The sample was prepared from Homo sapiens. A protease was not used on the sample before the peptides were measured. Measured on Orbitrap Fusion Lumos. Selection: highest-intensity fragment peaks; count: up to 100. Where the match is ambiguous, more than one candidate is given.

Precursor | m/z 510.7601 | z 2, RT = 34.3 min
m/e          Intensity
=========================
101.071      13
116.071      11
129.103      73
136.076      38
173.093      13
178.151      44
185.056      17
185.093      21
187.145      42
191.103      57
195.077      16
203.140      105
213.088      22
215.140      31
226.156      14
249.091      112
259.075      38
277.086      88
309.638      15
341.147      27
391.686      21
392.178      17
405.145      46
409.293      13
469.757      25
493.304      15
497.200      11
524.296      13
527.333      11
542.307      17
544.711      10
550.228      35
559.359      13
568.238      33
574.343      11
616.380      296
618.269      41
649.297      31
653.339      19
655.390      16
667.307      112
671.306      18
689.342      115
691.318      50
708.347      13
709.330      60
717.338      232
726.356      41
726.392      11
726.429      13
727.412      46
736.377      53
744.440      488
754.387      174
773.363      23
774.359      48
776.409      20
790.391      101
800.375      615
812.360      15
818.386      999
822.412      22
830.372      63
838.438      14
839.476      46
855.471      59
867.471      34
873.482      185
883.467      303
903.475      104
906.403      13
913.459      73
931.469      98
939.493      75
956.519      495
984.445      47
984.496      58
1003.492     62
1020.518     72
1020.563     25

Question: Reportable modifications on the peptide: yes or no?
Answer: Yes. On the peptide: oxidation on M1.

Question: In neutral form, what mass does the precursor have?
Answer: Subtract 1.00728 from the m/z and multiply the result by 2: 1019.506 Da.

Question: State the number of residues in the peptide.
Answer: Peptide length = 9 residues.

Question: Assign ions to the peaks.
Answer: 818.39 = b7, 800.38 = b7-H2O, 744.44 = y7, 616.38 = y6, 717.34 = b6, 873.48 = y8, 754.39 = b7-CH4SO, 689.34 = a6, 249.09 = a2, 203.14 = y2, 903.48 = a8, 790.39 = a7, 931.47 = b8, 277.09 = b2, 913.46 = b8-H2O, 1020.52 = parent, 855.47 = y8-H2O, 727.41 = y7-NH3, 405.15 = b3, 187.15 = internal TI-CO, 618.27 = b5, 259.08 = b2-H2O, 867.47 = b8-CH4SO, 215.14 = internal TI, 341.15 = b3-CH4SO, 213.09 = b2-CH4SO, 653.34 = b6-CH4SO, 309.64 = b5(2+), 559.36 = y5, 101.07 = imm. Q, 726.43 = y7-H2O

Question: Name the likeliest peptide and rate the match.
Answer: M(ox)EQGRVTIA
Conf.: 0.99
Other candidates: none

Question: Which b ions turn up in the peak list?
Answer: b2, b3, b5, b6, b7 and b8.

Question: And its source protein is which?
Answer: DNA replication licensing factor MCM3 (MCM3, P25205), residues 426 to 434.

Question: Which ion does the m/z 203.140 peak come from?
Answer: You are looking at y2 at m/z 203.140, which corresponds to the last 2 residues (IA), charge 1+.